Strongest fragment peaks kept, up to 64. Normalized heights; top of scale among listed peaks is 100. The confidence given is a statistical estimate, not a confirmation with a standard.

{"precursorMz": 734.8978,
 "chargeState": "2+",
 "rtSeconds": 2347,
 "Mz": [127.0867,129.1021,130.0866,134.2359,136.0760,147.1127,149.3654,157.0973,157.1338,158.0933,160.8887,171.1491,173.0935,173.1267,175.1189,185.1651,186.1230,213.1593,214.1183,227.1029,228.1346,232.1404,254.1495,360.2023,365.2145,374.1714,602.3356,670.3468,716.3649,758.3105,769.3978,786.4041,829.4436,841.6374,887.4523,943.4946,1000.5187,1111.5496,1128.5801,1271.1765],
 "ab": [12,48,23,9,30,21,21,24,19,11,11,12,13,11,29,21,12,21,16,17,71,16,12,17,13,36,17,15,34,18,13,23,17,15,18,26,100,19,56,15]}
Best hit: GVALQGNINLEQGR
Conf.: very high
PTMs: none; Error: +1.1 ppm; Explained intensity: 50%; Backbone bonds with an ion: 10 of 13; Residues whose order the peaks leave open: G1-V2, N9-E11
Peak identities: 129.1021 (a2), 157.0973 (b2), 158.0933 (y1-NH3), 175.1189 (y1), 228.1346 (b3), 232.1404 (y2), 360.2023 (y3), 716.3649 (y6), 829.4436 (y7), 943.4946 (y8), 1000.5187 (y9), 1111.5496 (y10-NH3), 1128.5801 (y10)

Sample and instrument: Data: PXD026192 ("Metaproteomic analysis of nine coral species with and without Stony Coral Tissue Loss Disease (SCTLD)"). Conditions of this sample: organism: Pseudodiploria strigosa; material: coral nubbin (tissue with skeleton). enzyme=trypsin. Measurements were performed with Orbitrap Fusion Lumos as the instrument.